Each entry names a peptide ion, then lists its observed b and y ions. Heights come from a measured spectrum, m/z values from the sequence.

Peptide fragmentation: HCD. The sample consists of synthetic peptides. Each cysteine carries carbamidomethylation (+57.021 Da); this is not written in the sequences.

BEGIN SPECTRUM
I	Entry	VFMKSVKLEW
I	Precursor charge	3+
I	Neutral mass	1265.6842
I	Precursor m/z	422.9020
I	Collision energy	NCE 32
picco 205.097 int. 979 = y1
picco 247.144 int. 449 = b2
picco 334.140 int. 67 = y2
picco 445.261 int. 332 = y7 2+
picco 510.781 int. 166 = y8 2+
picco 575.319 int. 861 = y4
picco 584.315 int. 372 = y9 2+
picco 593.312 int. 220 = b5
picco 674.387 int. 307 = y5
picco 761.419 int. 993 = y6
picco 889.514 int. 999 = y7
END SPECTRUM

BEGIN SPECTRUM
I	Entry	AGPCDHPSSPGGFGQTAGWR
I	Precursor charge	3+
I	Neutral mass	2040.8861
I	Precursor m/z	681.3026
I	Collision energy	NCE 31
picco 129.066 int. 83 = b2
picco 175.119 int. 159 = y1
picco 226.119 int. 22 = b3
picco 245.132 int. 11 = y4 2+
picco 295.656 int. 11 = y5 2+
picco 359.685 int. 10 = y6 2+
picco 361.198 int. 44 = y2
picco 368.148 int. 10 = b7 2+
picco 386.149 int. 9 = b4
picco 388.196 int. 28 = y7 2+
picco 411.664 int. 14 = b8 2+
picco 418.220 int. 359 = y3
picco 455.180 int. 15 = b9 2+
picco 461.730 int. 14 = y8 2+
picco 489.257 int. 484 = y4
picco 501.176 int. 19 = b5
picco 503.706 int. 10 = b10 2+
picco 532.217 int. 15 = b11 2+
picco 560.727 int. 67 = b12 2+
picco 567.278 int. 293 = y11 2+
picco 590.305 int. 867 = y5
picco 610.794 int. 33 = y12 2+
picco 634.262 int. 55 = b13 2+
picco 638.235 int. 297 = b6
picco 662.772 int. 61 = b14 2+
picco 702.836 int. 41 = y14 2+
picco 718.363 int. 320 = y6
picco 726.802 int. 16 = b15 2+
picco 735.288 int. 30 = b7
picco 771.366 int. 12 = y15 2+
picco 775.385 int. 999 = y7
picco 822.320 int. 50 = b8
picco 908.895 int. 25 = y17 2+
picco 909.352 int. 264 = b9
picco 922.453 int. 134 = y8
picco 957.421 int. 98 = y18 2+
picco 979.474 int. 169 = y9
picco 985.932 int. 37 = y19 2+
picco 1036.496 int. 308 = y10
picco 1063.426 int. 74 = b11
picco 1120.448 int. 310 = b12
picco 1133.549 int. 156 = y11
picco 1220.581 int. 30 = y12
picco 1267.516 int. 70 = b13
picco 1307.613 int. 22 = y13
picco 1324.537 int. 66 = b14
picco 1404.666 int. 74 = y14
END SPECTRUM

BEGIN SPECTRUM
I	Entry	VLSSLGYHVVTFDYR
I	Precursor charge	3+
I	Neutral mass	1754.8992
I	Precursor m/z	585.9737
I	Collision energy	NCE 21
picco 175.119 int. 1 = y1
picco 213.160 int. 205 = b2
picco 300.192 int. 19 = b3
picco 338.182 int. 74 = y2
picco 351.166 int. 1 = y5 2+
picco 387.224 int. 5 = b4
picco 429.229 int. 3 = b8 2+
picco 453.209 int. 2 = y3
picco 478.764 int. 6 = b9 2+
picco 500.308 int. 9 = b5
picco 518.764 int. 9 = y8 2+
picco 528.298 int. 6 = b10 2+
picco 557.329 int. 1 = b6
picco 578.822 int. 3 = b11 2+
picco 600.296 int. 14 = y9 2+
picco 628.807 int. 70 = y10 2+
picco 685.349 int. 35 = y11 2+
picco 701.325 int. 22 = y5
picco 709.869 int. 7 = b13 2+
picco 728.865 int. 77 = y12 2+
picco 772.381 int. 999 = y13 2+
picco 800.394 int. 17 = y6
picco 828.923 int. 104 = y14 2+
picco 857.452 int. 2 = b8
picco 899.462 int. 8 = y7
picco 956.520 int. 2 = b9
picco 1036.521 int. 5 = y8
picco 1055.588 int. 2 = b10
picco 1256.606 int. 1 = y10
END SPECTRUM